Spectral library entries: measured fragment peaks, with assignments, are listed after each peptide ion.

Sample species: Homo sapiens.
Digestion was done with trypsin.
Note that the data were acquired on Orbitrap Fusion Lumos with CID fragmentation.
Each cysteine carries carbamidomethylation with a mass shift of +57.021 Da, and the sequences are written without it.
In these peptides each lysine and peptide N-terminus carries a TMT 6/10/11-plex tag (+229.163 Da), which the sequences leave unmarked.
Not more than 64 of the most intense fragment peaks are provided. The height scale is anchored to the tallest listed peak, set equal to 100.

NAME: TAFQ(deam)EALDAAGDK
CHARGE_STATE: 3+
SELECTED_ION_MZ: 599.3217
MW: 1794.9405
m/z | rel. int. | Annotation
--- | --- | ---
300.138 | 2 | 
313.186 | 2 | 
366.652 | 3 | 
376.270 | 14 | y1+
377.263 | 4 | 
403.386 | 2 | 
404.468 | 3 | 
430.277 | 2 | 
439.971 | 16 | 
443.835 | 3 | 
473.337 | 5 | 
474.316 | 2 | 
480.792 | 3 | 
487.469 | 2 | 
491.326 | 27 | 
492.319 | 9 | 
496.501 | 30 | 
497.162 | 4 | 
509.259 | 3 | 
530.307 | 6 | y3-H2O+
531.269 | 4 | 
544.873 | 2 | 
547.502 | 2 | 
548.312 | 69 | y3+
550.343 | 3 | 
554.087 | 30 | 
554.824 | 2 | 
555.703 | 3 | 
575.715 | 2 | 
577.867 | 3 | 
579.630 | 2 | 
580.502 | 6 | 
581.626 | 2 | 
584.540 | 2 | 
587.713 | 5 | 
589.664 | 77 | 
590.802 | 6 | 
593.648 | 5 | parent-NH3+++
615.642 | 2 | 
616.374 | 4 | 
619.356 | 15 | y4+
620.335 | 8 | 
624.100 | 2 | 
624.770 | 26 | 
625.373 | 100 | 
638.436 | 2 | 
644.906 | 1 | 
653.752 | 52 | 
668.184 | 2 | 
690.421 | 3 | y5+
691.364 | 2 | 
711.291 | 8 | 
776.352 | 2 | 
798.409 | 2 | 
805.411 | 2 | y6+
806.473 | 3 | 
807.418 | 2 | b5+
832.927 | 5 | 
878.455 | 5 | b6+
879.438 | 5 | 
960.509 | 2 | 
991.526 | 2 | b7+
992.550 | 3 | 
1107.520 | 3 | 
END
Confidence: 0.90